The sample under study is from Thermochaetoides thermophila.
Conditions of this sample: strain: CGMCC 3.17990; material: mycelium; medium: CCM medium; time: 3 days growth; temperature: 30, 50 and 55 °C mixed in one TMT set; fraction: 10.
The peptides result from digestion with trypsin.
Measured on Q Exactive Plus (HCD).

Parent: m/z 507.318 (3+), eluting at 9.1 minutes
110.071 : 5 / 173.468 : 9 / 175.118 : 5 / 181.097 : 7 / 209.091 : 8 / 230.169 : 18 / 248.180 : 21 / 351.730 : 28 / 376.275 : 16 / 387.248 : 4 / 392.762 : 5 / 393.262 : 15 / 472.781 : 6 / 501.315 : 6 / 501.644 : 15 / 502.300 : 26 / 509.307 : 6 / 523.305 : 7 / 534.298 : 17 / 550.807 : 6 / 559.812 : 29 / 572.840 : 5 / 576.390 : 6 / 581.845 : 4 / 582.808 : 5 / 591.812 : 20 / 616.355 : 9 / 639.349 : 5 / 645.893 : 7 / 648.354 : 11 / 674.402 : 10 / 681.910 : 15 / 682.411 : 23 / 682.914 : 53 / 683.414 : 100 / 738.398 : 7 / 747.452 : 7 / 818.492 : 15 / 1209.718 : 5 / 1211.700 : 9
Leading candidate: (tmt)-K(tmt)DAGNTVK(tmt) (firm)
Chemical formula: C58[13C]12H121N14[15N]3O19
Calculated mass: 1518.9338 Da
Share of listed intensity explained: 23%
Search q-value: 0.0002
Protein: Uncharacterized protein (CTHT_0030730, G0S452)
Residues: 70-77
Stretches of unproven order: K1-D2, G4-N5
Annotated peaks: 376.275 -> y1, 576.390 -> y3, 747.452 -> y5, 818.492 -> y6, 351.730 -> b2++, 387.248 -> b3++, 472.781 -> b5++, 523.305 -> b6++, 572.840 -> b7++, 501.315 -> precursor-H2O+++, 501.644 -> precursor-NH3+++, 230.169 -> whole tag